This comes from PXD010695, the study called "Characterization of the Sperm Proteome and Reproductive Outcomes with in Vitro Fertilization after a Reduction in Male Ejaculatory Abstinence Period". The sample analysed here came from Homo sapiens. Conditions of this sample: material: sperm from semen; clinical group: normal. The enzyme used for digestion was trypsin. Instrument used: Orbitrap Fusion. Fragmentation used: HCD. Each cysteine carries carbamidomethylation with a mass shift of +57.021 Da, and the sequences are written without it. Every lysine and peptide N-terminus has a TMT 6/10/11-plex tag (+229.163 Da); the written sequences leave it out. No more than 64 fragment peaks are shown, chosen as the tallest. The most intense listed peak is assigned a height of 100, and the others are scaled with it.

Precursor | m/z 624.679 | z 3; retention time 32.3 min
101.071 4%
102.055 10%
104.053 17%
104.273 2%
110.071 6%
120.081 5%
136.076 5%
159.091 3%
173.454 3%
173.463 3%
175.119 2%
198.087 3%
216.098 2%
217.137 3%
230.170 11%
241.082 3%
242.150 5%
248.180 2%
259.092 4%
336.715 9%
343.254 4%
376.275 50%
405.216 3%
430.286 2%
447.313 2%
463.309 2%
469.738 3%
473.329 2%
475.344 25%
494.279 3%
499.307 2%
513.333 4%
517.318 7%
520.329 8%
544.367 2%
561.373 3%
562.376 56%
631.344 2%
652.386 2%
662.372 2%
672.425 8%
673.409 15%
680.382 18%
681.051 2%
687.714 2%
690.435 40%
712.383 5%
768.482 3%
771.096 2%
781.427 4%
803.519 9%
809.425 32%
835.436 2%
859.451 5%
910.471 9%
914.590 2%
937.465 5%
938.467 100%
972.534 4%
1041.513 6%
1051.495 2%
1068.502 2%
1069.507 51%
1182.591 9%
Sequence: LSSYEEMLQSVK (99%)
Monoisotopic mass: 1871.0116 Da; Intensity explained: 85%; Backbone bonds with an ion: 11 of 11; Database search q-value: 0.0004; Protein match: Exocyst complex component 1 (EXOC1, Q9NV70); Location: 235-246; Species: Homo sapiens; Precursor neutral mass: 1871.015 Da
Fragment matches: 938.467 (b6), 562.376 (y3), 1069.507 (b7), 376.275 (y1), 690.435 (y4), 809.425 (b5), 475.344 (y2), 680.382 (b4), 104.053 (M immonium), 673.409 (y4-NH3), 230.170 (tag ion), 102.055 (E immonium), 910.471 (a6), 336.715 (y4-H2O²⁺), 803.519 (y5), 1182.591 (b8), 672.425 (y4-H2O), 517.318 (b3), 1041.513 (a7), 136.076 (Y immonium), 242.150 (LQ internal), 259.092 (EE internal), 101.071 (Q immonium), 343.254 (b1), 781.427 (a5), 241.082 (EE-H2O internal), 198.087 (QS-H2O internal), 544.367 (y3-H2O), 652.386 (a4), 1051.495 (b7-H2O), 430.286 (b2), 499.307 (b3-H2O), 216.098 (QS internal), 662.372 (b4-H2O)